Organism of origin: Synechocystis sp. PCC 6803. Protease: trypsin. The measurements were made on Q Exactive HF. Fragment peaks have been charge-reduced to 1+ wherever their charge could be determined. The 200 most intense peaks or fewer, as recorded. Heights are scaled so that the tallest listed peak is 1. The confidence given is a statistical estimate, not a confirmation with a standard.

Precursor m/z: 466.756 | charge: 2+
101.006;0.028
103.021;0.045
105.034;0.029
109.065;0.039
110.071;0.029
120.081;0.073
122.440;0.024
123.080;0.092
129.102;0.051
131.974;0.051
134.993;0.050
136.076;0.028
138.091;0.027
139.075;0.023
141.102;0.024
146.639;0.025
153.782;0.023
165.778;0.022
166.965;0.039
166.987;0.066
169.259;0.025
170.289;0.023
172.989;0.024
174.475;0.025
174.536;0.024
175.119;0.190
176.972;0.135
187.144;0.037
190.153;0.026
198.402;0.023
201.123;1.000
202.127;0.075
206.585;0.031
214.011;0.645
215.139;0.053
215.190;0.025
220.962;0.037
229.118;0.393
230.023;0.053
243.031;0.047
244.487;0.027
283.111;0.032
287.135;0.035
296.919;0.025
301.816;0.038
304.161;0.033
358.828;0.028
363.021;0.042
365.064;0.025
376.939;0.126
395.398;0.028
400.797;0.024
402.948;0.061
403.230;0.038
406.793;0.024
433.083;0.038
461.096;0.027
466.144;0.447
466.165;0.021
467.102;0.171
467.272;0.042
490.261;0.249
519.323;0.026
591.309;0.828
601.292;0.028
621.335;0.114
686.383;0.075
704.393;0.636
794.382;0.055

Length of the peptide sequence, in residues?
Number of residues: 8.

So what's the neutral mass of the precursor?
Neutral mass: 931.497 Da; formula: (m/z − 1.00728) × 2.

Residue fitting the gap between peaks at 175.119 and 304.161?
Delta = 129.042; match: glutamate (E) (residue mass 129.043).

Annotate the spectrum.
175.119 y1 +R, 304.161 y2 +E, 403.230 y3 +V, 490.261 y4 +S, 591.309 y5 +T, 704.393 y6 +L, 229.118 b2 +DL, 287.135 y2-NH3, 686.383 y6-H2O, 201.123 a2, 187.144 int(LT-CO), 215.139 int(LT), 202.127 a2 iso1

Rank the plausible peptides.
DLLTSVER
Reliability: almost certain

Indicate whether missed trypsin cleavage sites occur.
None.

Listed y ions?
y1, y2, y3, y4, y5 and y6.

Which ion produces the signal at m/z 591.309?
m/z 591.309 is identified as y5, representing the last 5 residues (TSVER), charge 1+.